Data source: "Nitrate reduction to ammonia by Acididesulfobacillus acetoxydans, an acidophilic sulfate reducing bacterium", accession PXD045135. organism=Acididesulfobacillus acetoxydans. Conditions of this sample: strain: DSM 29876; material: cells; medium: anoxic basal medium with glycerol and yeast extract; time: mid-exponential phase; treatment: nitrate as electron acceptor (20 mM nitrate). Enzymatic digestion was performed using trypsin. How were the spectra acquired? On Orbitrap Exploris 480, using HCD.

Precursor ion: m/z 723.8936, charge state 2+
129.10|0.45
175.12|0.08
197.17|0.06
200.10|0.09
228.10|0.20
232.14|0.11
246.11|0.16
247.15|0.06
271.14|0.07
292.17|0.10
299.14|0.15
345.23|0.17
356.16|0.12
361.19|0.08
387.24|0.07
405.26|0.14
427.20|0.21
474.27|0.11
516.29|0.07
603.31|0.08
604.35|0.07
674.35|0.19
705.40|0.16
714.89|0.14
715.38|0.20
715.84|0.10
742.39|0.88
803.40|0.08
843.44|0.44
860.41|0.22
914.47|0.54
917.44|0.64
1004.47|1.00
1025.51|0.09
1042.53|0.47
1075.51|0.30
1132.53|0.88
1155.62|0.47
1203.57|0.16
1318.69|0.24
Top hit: KYLQATPQGDVAR, probability 0.99
Elemental formula: C63H103N19O20 | Precursor error: +6.9 ppm | Matched intensity: 45% | Source protein: Bacterial extracellular solute-binding protein (DEACI_0178, A0A8S0WDU3) | Position in protein: 368-380 | Organism: Acididesulfobacillus acetoxydans | Precursor neutral mass: 1445.773 Da | Order not shown by the fragments: P7-D10, V11-A12
Fragment assignments: 175.12 -> y1, 200.10 -> int. QA, 292.17 -> b2, 345.23 -> y3, 387.24 -> b3-H2O, 405.26 -> b3, 516.29 -> b4-NH3, 604.35 -> b5, 705.40 -> b6, 714.89 -> parent-H2O 2+, 715.38 -> parent-NH3 2+, 742.39 -> y7, 843.44 -> y8, 914.47 -> y9, 1025.51 -> y10-NH3, 1042.53 -> y10, 1155.62 -> y11, 1318.69 -> y12
Looks chimeric with: SGTAGASGGEAEIEGR, charge 2, m/z 724.84; its peaks: 232.14 -> y2, 246.11 -> b3, 361.19 -> y3, 474.27 -> y4, 603.31 -> y5, 674.35 -> y6, 860.41 -> y8, 917.44 -> y9, 1004.47 -> y10, 1075.51 -> y11, 1132.53 -> y12, 1203.57 -> y13